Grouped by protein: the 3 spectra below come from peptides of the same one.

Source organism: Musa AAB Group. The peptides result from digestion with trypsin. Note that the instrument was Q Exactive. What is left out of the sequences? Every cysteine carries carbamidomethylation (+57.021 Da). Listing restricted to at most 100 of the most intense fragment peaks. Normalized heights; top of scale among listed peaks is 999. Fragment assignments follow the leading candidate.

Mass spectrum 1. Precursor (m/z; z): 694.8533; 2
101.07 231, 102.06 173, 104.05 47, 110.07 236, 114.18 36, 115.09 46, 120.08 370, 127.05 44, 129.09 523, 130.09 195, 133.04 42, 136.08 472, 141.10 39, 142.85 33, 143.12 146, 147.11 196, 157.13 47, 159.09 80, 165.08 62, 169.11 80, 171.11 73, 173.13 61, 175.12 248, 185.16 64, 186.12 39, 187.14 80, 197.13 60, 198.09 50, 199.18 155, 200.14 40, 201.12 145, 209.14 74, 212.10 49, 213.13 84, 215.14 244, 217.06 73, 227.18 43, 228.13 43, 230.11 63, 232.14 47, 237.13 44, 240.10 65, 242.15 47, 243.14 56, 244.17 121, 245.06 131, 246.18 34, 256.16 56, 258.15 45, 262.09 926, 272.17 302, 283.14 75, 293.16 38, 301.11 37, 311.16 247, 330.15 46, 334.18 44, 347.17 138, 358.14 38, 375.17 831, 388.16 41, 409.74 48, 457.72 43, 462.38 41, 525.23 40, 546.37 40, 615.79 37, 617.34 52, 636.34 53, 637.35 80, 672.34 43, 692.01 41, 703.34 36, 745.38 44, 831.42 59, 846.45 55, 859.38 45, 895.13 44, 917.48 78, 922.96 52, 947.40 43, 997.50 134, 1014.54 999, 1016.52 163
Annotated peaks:
1014.54 → y9
262.09 → b2
375.17 → b3
101.07 → imm Q
147.11 → y1
130.09 → y1-17
347.17 → a3
245.06 → b2-17
159.09 → imm W
917.48 → y8
846.45 → y7
617.34 → y5
198.09 → b2-64
104.05 → imm M
358.14 → b3-17
Sequence: M(+15.99)NIPATQLGNWK - 0.99

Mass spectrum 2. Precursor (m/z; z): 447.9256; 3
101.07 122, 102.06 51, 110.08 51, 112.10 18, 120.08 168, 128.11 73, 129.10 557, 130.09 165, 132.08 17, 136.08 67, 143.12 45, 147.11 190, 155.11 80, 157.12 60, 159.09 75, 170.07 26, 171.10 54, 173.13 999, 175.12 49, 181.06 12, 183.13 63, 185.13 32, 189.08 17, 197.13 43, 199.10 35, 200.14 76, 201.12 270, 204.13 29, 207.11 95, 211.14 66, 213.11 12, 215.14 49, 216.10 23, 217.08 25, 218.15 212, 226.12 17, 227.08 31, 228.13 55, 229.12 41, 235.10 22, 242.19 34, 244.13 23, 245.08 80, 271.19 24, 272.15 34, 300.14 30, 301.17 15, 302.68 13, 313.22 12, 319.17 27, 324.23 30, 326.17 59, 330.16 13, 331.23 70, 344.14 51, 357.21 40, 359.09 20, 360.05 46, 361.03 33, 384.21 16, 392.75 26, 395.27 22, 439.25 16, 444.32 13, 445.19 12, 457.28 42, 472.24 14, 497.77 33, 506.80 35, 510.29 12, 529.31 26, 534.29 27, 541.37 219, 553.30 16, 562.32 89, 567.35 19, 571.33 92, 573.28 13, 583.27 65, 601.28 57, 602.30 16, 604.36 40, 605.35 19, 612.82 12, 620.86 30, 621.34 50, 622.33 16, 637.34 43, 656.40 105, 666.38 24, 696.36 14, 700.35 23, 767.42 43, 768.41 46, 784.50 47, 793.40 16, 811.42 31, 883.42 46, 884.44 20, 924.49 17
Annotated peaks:
173.13 → a2
129.10 → y1-18
201.12 → b2
541.37 → y5
218.15 → y2
147.11 → y1
130.09 → y1-17
656.40 → y6
571.33 → y10(2+)
562.32 → y10-18(2+)
245.08 → int ED
331.23 → y3
211.14 → int PL
326.17 → int DPL
344.14 → int VED
357.21 → int DLK
506.80 → y9(2+)
242.19 → int LK
185.13 → int IA
620.86 → y11(2+)
324.23 → int PLI
392.75 → y7(2+)
217.08 → int ED-28
271.19 → y5(2+)
395.27 → int PLIA
439.25 → int DPLI
472.24 → int DLKD
444.32 → y4
330.16 → b3
313.22 → y3-18
445.19 → b4
Sequence: TVEDLKDPLIAK - 0.99

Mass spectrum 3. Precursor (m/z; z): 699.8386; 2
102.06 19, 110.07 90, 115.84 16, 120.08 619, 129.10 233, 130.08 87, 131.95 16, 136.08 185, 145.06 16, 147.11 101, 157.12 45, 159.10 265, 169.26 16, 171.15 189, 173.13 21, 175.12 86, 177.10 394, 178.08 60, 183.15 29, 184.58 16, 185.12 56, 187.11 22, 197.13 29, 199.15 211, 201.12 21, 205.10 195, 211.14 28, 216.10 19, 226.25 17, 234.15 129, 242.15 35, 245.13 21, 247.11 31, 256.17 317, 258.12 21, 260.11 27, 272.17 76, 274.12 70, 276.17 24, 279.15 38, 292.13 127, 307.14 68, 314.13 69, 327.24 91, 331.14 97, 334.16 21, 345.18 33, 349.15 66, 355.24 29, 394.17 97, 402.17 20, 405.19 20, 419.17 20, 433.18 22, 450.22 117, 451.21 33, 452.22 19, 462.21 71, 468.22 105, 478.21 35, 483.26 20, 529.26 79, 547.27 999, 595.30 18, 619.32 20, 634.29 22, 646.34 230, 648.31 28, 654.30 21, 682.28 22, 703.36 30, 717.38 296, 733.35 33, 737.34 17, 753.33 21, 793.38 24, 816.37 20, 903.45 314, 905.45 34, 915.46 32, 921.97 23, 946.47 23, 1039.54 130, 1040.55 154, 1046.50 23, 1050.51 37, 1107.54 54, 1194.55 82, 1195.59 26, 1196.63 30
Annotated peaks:
547.27 → y5
120.08 → imm F
177.10 → a2
903.45 → y8
717.38 → y7
129.10 → y1-18
646.34 → y6
205.10 → b2
234.15 → y2
292.13 → b3
450.22 → y4
147.11 → y1
331.14 → b4-18
529.26 → y5-18
462.21 → int GFWA
274.12 → b3-18
314.13 → int PSE
349.15 → b4
1107.54 → y10
478.21 → b5-18
345.18 → y3-18
197.13 → int VP
258.12 → int WA
753.33 → b7
405.19 → int FWA
102.06 → imm E
145.06 → int SG
Sequence: GFSGFWAVPSESK - 0.99

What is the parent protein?
4-alpha-glucanotransferase (GSMUA_78630.1, A0A804I688, Musa acuminata).

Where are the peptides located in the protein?
TVEDLKDPLIAK (189-200), GFSGFWAVPSESK (388-400), MNIPATQLGNWK (547-558).

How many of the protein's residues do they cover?
The covered part amounts to 37 of 587 residues (6%).